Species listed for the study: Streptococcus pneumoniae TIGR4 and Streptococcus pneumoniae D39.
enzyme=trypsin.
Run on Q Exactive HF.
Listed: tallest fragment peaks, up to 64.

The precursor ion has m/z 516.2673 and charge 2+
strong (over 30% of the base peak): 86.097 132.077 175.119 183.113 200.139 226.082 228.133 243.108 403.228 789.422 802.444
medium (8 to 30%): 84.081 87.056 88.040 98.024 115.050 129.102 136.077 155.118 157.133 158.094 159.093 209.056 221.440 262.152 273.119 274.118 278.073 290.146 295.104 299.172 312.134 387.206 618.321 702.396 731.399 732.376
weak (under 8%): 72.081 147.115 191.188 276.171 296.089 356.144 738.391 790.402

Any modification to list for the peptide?
No reportable modification.

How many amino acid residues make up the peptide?
Its length is 8 residues.

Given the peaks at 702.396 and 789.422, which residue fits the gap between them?
With a residue mass of 87.032, serine (S) matches the gap of 87.026.

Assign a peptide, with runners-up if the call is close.
NQSWIIDR
Chance of being right: 99%
Could also be: nothing close

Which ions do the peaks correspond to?
mz,ion
175.119,y1
86.097,imm L/I
403.228,y3
226.082,b2-17
243.108,b2
789.422,y6
87.056,a1
702.396,y5
88.040,imm D
290.146,y2
274.118,internal-SW
312.134,b3-18
273.119,y2-17
159.093,imm W
158.094,y1-17
Probable co-eluting peptide: NLALNIESR (2+, m/z 515.29): b2 228.133, y2 262.152, b3 299.172, y5 618.321, y6 731.399, y7 802.444